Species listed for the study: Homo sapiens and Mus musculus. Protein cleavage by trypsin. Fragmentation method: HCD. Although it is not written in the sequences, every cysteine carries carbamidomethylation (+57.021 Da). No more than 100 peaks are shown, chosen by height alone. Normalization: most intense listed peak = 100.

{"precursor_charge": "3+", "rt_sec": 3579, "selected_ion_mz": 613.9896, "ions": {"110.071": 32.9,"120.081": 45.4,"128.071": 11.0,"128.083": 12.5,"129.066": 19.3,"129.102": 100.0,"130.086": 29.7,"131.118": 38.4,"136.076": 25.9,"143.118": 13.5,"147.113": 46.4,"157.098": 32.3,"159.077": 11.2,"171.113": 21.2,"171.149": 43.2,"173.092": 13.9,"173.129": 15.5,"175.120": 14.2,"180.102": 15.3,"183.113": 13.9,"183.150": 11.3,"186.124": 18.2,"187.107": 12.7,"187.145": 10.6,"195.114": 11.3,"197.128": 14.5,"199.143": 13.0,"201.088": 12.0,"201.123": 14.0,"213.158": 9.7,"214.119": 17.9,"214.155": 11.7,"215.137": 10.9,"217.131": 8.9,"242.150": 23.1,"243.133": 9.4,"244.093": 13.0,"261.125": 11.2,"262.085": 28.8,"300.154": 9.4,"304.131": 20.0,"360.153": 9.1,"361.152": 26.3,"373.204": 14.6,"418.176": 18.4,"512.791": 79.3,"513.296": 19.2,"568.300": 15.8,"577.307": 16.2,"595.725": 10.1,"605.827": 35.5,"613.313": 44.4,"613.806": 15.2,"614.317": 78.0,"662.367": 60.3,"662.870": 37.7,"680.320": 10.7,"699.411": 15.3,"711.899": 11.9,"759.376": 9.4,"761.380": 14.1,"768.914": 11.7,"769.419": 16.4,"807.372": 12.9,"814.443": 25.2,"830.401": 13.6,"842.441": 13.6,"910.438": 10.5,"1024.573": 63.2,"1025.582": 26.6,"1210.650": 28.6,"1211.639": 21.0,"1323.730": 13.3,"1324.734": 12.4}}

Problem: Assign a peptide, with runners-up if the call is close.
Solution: (carb)-IM(ox)NVIGEPIDERGPIK, 0.85; or anything else, 0.15

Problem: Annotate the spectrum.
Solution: 147.113 y1; 699.411 y6; 814.443 y7; 1024.573 y9; 512.791 y9^2; 577.307 y10^2; 1210.650 y11; 605.827 y11^2; 1323.730 y12; 662.367 y12^2; 711.899 y13^2; 768.914 y14^2; 842.441 y15^2; 157.098 b1; 304.131 b2; 418.176 b3; 130.086 y1-NH3; 568.300 y10-H2O^2; 129.102 a1; 143.118 internal-IG-CO; 171.113 internal-IG; 186.124 internal-NV-CO; 213.158 internal-VI; 214.119 internal-NV; 262.085 internal-M(ox)N; 300.154 internal-IGE; 361.152 internal-M(ox)NV; 513.296 y9^2 13C; 662.870 y12^2 13C; 769.419 y14^2 13C; 1025.582 y9 13C; 1324.734 y12 13C

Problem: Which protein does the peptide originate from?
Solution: ATP synthase F(1) complex subunit beta, mitochondrial (ATP5F1B, P06576, Homo sapiens), residues 144 to 159; it is shared, with other genes numbering 1.